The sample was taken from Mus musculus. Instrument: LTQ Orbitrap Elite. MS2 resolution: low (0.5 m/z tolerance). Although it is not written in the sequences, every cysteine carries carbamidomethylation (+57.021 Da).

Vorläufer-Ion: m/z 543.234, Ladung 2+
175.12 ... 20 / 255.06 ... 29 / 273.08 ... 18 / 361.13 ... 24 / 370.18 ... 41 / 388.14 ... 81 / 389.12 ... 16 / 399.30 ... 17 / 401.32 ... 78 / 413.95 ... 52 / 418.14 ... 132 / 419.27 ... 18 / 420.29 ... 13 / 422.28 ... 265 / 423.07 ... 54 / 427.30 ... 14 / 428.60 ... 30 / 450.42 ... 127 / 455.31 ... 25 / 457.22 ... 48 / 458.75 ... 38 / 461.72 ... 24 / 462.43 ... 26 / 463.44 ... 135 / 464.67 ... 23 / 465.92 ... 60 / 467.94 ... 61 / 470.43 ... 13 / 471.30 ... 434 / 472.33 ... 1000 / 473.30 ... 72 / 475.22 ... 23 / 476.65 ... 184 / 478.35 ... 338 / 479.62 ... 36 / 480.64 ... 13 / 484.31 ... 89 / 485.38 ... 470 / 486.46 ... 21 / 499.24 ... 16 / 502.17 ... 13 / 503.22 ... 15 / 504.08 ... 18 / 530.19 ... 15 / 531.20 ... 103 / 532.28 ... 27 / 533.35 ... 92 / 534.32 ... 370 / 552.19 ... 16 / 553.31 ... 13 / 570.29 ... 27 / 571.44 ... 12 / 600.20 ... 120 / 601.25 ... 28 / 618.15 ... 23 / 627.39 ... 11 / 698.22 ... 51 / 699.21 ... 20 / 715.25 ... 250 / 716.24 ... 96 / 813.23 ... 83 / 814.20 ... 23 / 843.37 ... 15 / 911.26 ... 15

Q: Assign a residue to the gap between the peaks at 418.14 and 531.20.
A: With a residue mass of 113.08, leucine or isoleucine (L/I) matches the gap of 113.06.

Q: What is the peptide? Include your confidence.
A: GSKDS(ph)LGGER
Probability correct: 0.99

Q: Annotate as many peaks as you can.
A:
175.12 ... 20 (?) / 255.06 ... 29 (b3-H2O+) / 273.08 ... 18 (?) / 361.13 ... 24 (y3+) / 370.18 ... 41 (b4-H2O+) / 388.14 ... 81 (b4+) / 389.12 ... 16 (b4+ 13C) / 399.30 ... 17 (?) / 401.32 ... 78 (?) / 413.95 ... 52 (?) / 418.14 ... 132 (y4+) / 419.27 ... 18 (y4+ 13C) / 420.29 ... 13 (?) / 422.28 ... 265 (y8-H3PO4++) / 423.07 ... 54 (?) / 427.30 ... 14 (?) / 428.60 ... 30 (?) / 450.42 ... 127 (?) / 455.31 ... 25 (?) / 457.22 ... 48 (b5-H3PO4+) / 458.75 ... 38 (?) / 461.72 ... 24 (?) / 462.43 ... 26 (?) / 463.44 ... 135 (?) / 464.67 ... 23 (?) / 465.92 ... 60 (?) / 467.94 ... 61 (?) / 470.43 ... 13 (?) / 471.30 ... 434 (y8++) / 472.33 ... 1000 (?) / 473.30 ... 72 (?) / 475.22 ... 23 (?) / 476.65 ... 184 (?) / 478.35 ... 338 (?) / 479.62 ... 36 (?) / 480.64 ... 13 (?) / 484.31 ... 89 (?) / 485.38 ... 470 (?) / 486.46 ... 21 (?) / 499.24 ... 16 (?) / 502.17 ... 13 (?) / 503.22 ... 15 (?) / 504.08 ... 18 (?) / 530.19 ... 15 (?) / 531.20 ... 103 (y5+) / 532.28 ... 27 (y5+ 13C) / 533.35 ... 92 (?) / 534.32 ... 370 (precursor-H2O++) / 552.19 ... 16 (?) / 553.31 ... 13 (?) / 570.29 ... 27 (b6-H3PO4+) / 571.44 ... 12 (b6-H3PO4+ 13C) / 600.20 ... 120 (y6-H3PO4+) / 601.25 ... 28 (y6-H3PO4+ 13C) / 618.15 ... 23 (?) / 627.39 ... 11 (?) / 698.22 ... 51 (y6+) / 699.21 ... 20 (y6+ 13C) / 715.25 ... 250 (y7-H3PO4+) / 716.24 ... 96 (y7-H3PO4+ 13C) / 813.23 ... 83 (y7+) / 814.20 ... 23 (y7+ 13C) / 843.37 ... 15 (y8-H3PO4+) / 911.26 ... 15 (b9+)

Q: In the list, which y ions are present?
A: y3, y4, y5, y6, y7 and y8.